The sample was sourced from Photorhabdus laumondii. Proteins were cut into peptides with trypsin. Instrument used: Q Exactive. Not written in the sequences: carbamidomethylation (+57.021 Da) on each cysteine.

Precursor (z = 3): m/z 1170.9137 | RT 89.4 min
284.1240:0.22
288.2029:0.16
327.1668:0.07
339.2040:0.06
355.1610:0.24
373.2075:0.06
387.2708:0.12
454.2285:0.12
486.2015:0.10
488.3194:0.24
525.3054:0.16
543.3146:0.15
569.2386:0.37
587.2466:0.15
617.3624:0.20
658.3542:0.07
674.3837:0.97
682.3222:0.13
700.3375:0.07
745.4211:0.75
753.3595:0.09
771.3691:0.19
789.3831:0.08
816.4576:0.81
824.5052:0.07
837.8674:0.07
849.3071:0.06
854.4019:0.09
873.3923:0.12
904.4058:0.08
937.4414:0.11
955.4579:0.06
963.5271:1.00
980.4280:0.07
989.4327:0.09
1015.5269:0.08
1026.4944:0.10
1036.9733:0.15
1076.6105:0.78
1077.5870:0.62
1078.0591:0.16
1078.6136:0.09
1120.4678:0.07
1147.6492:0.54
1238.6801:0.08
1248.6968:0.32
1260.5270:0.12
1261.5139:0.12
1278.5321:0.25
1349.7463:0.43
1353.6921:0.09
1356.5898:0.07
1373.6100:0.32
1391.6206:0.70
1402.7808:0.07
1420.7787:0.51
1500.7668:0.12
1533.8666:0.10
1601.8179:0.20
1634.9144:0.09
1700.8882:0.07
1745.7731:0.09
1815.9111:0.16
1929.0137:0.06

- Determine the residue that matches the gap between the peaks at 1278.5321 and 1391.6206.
  Spacing 113.0885 -> leucine or isoleucine (L/I), residue mass 113.0841.

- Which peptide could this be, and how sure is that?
  1. GTLTGIDMDMNEIPDAAMTIATTALFAAGETVIR, probability 99%

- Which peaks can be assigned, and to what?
  963.5271,y_9
674.3837,y_6
816.4576,y_8
1076.6105,y_10
745.4211,y_7
1391.6206,b_13
1147.6492,y_11
1420.7787,y_14
1349.7463,y_13
1373.6100,b_13-H2O
1248.6968,y_12
1278.5321,b_12
488.3194,y_4
355.1610,PDAA internal
284.1240,PDA internal
617.3624,y_5
771.3691,b_8-H2O
288.2029,y_2
525.3054,b_6-H2O
587.2466,PDAAMT internal
543.3146,b_6
1261.5139,b_12-NH3
1260.5270,b_12-H2O
387.2708,y_3
454.2285,NEIP internal
1533.8666,y_15
486.2015,PDAAM internal
1634.9144,y_16
1745.7731,b_17
904.4058,b_9
789.3831,b_8
1402.7808,y_14-H2O
373.2075,b_4

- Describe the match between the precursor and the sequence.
  The error is +2.9 ppm relative to the theoretical m/z of 1170.9103.